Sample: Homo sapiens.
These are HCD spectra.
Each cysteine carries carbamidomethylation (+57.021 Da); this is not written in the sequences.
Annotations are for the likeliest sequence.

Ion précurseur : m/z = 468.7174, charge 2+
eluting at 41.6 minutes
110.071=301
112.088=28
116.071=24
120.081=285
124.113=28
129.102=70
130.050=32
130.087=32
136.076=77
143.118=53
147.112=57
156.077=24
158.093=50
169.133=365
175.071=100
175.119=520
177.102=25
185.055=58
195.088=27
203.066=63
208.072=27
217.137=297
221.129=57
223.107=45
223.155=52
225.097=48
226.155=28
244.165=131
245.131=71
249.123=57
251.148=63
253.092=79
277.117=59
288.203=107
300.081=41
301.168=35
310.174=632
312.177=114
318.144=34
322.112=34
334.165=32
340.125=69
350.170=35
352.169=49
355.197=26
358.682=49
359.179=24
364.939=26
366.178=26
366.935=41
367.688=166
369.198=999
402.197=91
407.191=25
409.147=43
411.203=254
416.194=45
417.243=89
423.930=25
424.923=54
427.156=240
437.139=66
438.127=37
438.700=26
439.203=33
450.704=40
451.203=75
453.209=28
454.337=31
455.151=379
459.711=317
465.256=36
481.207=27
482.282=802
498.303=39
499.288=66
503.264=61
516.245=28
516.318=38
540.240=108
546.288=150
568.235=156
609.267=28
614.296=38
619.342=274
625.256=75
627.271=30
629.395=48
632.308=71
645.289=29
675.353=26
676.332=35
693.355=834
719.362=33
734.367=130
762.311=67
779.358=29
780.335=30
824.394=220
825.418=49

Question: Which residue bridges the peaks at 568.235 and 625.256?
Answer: The observed gap, 57.021, agrees with the residue mass of glycine (G), 57.021.

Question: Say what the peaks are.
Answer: y1+ = 175.119, y2+ = 312.177, y3+ = 369.198, y4+ = 482.282, y5+ = 619.342, y5++ = 310.174, y6+ = 734.367, y6++ = 367.688, y7++ = 411.203, b2+ = 203.066, b4+ = 455.151, b5+ = 568.235, b6+ = 625.256, b7+ = 762.311, y1-NH3+ = 158.093, y3-NH3+ = 352.169, y4-NH3+ = 465.256, y6-H2O++ = 358.682, y7-H2O++ = 402.197, b2-H2O+ = 185.055, b3-H2O+ = 300.081, b4-H2O+ = 437.139, a2+ = 175.071, a4+ = 427.156, a5+ = 540.240, precursor-H2O++ = 459.711, int(GH) = 195.088, int(HL-CO) = 223.155, int(DH-CO) = 225.097, int(HL) = 251.148, int(DH) = 253.092, int(SDH-H2O) = 322.112, int(SDH) = 340.125, int(DHL) = 366.178, int(SDHL) = 453.209, imm(H) = 110.071, imm(R-NH3) = 112.088

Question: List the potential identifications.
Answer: DSDHLGHR
P(correct): 0.99

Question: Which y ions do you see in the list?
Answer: y1, y2, y3, y4, y5, y6 and y7.

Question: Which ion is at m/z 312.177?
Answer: Assignment for m/z 312.177: y2+, i.e. the last 2 residues (HR), charge 1+.

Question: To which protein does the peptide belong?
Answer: Bifunctional coenzyme A synthase (COASY, Q13057), residues 387 to 394.